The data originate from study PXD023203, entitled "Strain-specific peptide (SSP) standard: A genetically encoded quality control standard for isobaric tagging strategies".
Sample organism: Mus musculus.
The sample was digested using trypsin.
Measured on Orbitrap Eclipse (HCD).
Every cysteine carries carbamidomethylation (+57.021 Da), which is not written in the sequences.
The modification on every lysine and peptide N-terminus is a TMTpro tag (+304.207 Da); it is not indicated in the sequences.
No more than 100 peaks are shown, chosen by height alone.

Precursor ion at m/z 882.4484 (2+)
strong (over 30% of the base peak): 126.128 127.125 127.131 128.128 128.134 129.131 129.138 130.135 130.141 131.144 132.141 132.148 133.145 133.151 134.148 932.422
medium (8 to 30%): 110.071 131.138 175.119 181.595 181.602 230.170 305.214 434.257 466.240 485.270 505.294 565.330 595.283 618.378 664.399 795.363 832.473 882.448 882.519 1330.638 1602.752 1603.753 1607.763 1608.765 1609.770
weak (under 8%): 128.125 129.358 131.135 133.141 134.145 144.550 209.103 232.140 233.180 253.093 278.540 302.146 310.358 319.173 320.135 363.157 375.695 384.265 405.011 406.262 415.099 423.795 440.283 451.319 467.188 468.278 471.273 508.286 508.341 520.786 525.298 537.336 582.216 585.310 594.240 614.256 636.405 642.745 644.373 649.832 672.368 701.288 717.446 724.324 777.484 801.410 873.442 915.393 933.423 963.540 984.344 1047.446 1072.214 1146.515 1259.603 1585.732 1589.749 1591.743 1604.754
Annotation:
110.071,imm H
126.128,tag reporter
127.125,tag reporter
127.131,tag reporter
128.125,tag reporter
128.128,tag reporter
128.134,tag reporter
129.131,tag reporter
129.138,tag reporter
130.135,tag reporter
130.141,tag reporter
131.135,tag reporter
131.138,tag reporter
131.144,tag reporter
132.141,tag reporter
132.148,tag reporter
133.141,tag reporter
133.145,tag reporter
133.151,tag reporter
134.145,tag reporter
134.148,tag reporter
175.119,y1
209.103,internal HA
232.140,y2
253.093,internal DH
302.146,y3-17
305.214,whole tag
319.173,y3
406.262,a1
434.257,b1
466.240,y4
467.188,internal HAEE
485.270,b6(2+)
505.294,b2
520.786,b7(2+)
585.310,b8(2+)
595.283,y5
618.378,b3
649.832,b9(2+)
717.446,b4
724.324,y6
795.363,y7
832.473,b5
873.442,p-18(2+)
882.448,p(2+)
915.393,y8-17
932.422,y8
933.423,y8 M+1
1047.446,y9
1146.515,y10
1259.603,y11
1330.638,y12
ID: EALVDHAEEFSGR (confidence 99%)
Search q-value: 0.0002
Source protein: Cytochrome P450 2A12 (Cyp2a12, P56593)
Organism: Mus musculus
Measured neutral mass: 1762.882 Da